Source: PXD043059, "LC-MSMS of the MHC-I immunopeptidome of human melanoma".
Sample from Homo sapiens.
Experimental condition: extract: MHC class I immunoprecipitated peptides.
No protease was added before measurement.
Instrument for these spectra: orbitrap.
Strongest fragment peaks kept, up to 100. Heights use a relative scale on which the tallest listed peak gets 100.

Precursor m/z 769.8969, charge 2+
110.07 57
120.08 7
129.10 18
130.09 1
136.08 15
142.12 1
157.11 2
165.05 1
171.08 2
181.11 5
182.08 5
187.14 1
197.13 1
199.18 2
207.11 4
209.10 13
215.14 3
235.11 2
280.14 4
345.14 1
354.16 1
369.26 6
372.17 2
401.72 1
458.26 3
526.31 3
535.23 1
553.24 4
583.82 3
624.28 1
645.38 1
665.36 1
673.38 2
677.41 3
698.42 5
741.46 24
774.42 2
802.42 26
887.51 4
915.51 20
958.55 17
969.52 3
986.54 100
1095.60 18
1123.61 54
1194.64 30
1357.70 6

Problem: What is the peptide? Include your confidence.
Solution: RQIQFEIAHAYY, 99%

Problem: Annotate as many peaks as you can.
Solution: 182.08 y1, 345.14 y2, 553.24 y4, 624.28 y5, 526.31 b4, 673.38 b5, 802.42 b6, 401.72 b6²⁺, 915.51 b7, 458.26 b7²⁺, 986.54 b8, 1123.61 b9, 1194.64 b10, 1357.70 b11, 535.23 y4-H2O, 969.52 b8-NH3, 645.38 a5, 887.51 a7, 958.55 a8, 1095.60 a9, 181.11 internal AH-CO, 207.11 internal AY-CO, 209.10 internal AH, 235.11 internal AY, 280.14 internal AHA, 372.17 internal HAY, 120.08 F immonium, 136.08 Y immonium